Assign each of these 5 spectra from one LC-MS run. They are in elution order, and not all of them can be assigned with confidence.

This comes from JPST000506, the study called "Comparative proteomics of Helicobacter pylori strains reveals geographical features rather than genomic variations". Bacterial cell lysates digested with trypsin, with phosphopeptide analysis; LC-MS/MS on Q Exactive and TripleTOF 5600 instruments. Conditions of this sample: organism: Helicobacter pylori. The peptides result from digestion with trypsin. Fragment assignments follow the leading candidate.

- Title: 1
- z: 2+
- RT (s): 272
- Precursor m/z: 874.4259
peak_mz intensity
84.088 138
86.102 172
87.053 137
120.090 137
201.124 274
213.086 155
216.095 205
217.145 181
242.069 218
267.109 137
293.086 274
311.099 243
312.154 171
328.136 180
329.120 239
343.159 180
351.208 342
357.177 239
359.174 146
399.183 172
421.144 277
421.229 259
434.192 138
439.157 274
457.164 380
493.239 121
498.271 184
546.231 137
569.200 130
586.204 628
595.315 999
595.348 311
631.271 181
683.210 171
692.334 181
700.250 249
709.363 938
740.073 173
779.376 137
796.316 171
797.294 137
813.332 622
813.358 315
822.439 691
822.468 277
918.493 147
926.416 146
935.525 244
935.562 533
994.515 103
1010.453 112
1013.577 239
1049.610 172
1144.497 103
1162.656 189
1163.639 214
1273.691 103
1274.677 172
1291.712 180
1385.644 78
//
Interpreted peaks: 351.208 (y3 +GFK); 498.271 (y4 +F); 595.315 (y5 +P); 709.363 (y6 +N); 822.439 (y7 +I); 935.525 (y8 +I); 1162.656 (y10 +NL); 1291.712 (y11 +E); 457.164 (b5); 586.204 (b6 +E); 700.250 (b7 +N); 813.332 (b8 +L); 926.416 (b9 +I); 692.334 (y6-NH3); 918.493 (y8-NH3); 1273.691 (y11-H2O); 1274.677 (y11-NH3); 311.099 (b4-H2O); 439.157 (b5-H2O); 683.210 (b7-NH3); 796.316 (b8-NH3); 216.095 (int SQ); 357.177 (int ENL)
Peptide call: GN(-nh3)SSQENLIINPFGFK
Assignment confidence: moderate
Other contenders: GNSSQ(-nh3)ENLIINPFGFK [very weak]

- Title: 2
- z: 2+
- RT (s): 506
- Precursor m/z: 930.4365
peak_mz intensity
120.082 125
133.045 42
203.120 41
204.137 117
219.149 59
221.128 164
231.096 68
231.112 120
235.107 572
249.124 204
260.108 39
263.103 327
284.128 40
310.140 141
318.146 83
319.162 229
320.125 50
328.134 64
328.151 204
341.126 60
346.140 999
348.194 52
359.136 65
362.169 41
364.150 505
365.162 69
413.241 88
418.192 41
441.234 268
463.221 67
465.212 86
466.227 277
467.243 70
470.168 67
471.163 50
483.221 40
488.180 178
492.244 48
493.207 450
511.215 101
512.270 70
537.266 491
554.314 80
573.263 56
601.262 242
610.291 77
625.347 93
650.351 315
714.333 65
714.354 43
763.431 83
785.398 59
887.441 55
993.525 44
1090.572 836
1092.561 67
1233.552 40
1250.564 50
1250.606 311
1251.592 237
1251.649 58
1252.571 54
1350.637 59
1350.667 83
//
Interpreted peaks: 204.137 (y1 +K(cam)); 319.162 (y2 +D); 466.227 (y3 +F); 537.266 (y4 +A); 650.351 (y5 +I); 763.431 (y6 +I); 993.525 (y8 +TE); 1090.572 (y9 +P); 1250.606 (y10 +C(cam)); 263.103 (b2 +DF); 364.150 (b3 +T); 511.215 (b4 +F); 610.291 (b5 +V); 346.140 (b3-H2O); 493.207 (b4-H2O); 235.107 (a2); 483.221 (a4); 221.128 (int FT-CO); 231.096 (int TE); 231.112 (int FT-H2O); 249.124 (int FT); 260.108 (int VC(cam)); 310.140 (int PTE-H2O); 328.151 (int PTE); 341.126 (int C(cam)PT-H2O); 348.194 (int TFV); 359.136 (int C(cam)PT); 441.234 (int PTEI); 488.180 (int C(cam)PTE); 554.314 (int PTEII); 120.082 (immonium F)
Peptide call: DFTFVC(cam)PTEIIAFDK(cam)
Assignment confidence: weak
Other contenders: DFTFVC(cam)PTEIIAFD(cam)K [very weak]

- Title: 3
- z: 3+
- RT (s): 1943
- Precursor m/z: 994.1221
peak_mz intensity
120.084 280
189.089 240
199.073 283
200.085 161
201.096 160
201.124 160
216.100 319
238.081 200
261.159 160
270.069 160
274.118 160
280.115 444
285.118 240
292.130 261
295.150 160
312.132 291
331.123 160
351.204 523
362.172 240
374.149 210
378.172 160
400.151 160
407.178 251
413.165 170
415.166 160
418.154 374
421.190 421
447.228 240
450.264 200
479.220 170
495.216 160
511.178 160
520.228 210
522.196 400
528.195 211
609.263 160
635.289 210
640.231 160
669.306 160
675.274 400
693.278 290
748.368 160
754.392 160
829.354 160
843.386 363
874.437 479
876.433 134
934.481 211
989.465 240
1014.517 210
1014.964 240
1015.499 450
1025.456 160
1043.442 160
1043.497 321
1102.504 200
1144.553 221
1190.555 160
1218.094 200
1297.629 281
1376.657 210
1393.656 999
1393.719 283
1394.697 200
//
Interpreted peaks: 351.204 (y3 +FGK); 450.264 (y4 +V); 874.437 (y8); 989.465 (y9 +D); 1393.656 (y12 +PH(cam)L); 934.481 (y16²⁺); 1144.553 (y19²⁺ +FLC(cam)); 1218.094 (y20²⁺ +F); 331.123 (b4); 418.154 (b5 +S); 693.278 (b7 +QF); 1376.657 (y12-NH3); 199.073 (b2-H2O); 400.151 (b5-H2O); 528.195 (b6-H2O); 675.274 (b7-H2O); 189.089 (a2); 362.172 (int FVD); 421.190 (int FLC(cam)); 522.196 (int C(cam)FVD)
Peptide call: DTGGSQFFLC(cam)FVDLPH(cam)LDGEHTVFGK
Assignment confidence: weak
Other contenders: none

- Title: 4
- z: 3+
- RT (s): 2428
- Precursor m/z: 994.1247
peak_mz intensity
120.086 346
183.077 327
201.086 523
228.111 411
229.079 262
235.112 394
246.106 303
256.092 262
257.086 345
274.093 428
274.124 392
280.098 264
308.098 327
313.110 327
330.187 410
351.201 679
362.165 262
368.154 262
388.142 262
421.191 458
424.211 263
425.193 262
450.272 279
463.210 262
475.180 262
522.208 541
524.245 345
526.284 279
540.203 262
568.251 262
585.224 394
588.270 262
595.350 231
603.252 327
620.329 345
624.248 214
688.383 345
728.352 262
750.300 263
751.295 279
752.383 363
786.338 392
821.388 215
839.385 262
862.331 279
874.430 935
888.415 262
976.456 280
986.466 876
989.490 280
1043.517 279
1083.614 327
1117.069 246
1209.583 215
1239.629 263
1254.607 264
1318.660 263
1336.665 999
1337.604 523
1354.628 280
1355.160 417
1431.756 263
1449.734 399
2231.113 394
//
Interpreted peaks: 351.201 (y3 +FGK); 450.272 (y4 +V); 688.383 (y6 +HT); 874.430 (y8 +GE); 1239.629 (y11 +HLD); 1336.665 (y12 +P); 1449.734 (y13 +L); 2231.113 (y19); 388.142 (b4); 475.180 (b5 +S); 750.300 (b7 +QF); 1318.660 (y12-H2O); 1431.756 (y13-H2O); 256.092 (b2-H2O); 313.110 (b3-H2O); 585.224 (b6-H2O); 246.106 (a2); 368.154 (int EHT); 421.191 (int FLC(cam))
Peptide call: (cam)-DTGGSQFFLC(cam)FVDLPHLDGEHTVFGK
Assignment confidence: weak
Other contenders: none

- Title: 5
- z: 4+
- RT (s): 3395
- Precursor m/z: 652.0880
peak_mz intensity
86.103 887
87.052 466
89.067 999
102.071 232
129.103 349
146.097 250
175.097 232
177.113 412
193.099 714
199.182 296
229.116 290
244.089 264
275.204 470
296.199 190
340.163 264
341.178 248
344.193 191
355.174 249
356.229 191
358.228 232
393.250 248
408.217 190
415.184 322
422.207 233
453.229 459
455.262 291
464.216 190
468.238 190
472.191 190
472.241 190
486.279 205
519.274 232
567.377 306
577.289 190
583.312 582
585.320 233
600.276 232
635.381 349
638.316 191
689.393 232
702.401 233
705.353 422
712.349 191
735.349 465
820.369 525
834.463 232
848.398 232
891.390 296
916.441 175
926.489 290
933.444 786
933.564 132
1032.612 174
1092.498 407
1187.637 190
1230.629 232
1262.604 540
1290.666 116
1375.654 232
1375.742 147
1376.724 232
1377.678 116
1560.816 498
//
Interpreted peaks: 275.204 (y2 +KK); 519.274 (y4 +ED); 735.349 (y6 +SE); 1092.498 (y9 +DEL); 1262.604 (y11 +GL); 175.097 (b2²⁺ +(cam)-YK); 464.216 (b3 +D); 577.289 (b4 +L); 705.353 (b5 +Q); 820.369 (b6 +D); 129.103 (y1-H2O); 916.441 (b7-NH3); 193.099 (a1)
Peptide call: (cam)-YKDLQDIIAILGLDELSEEDKK
Assignment confidence: very weak
Other contenders: none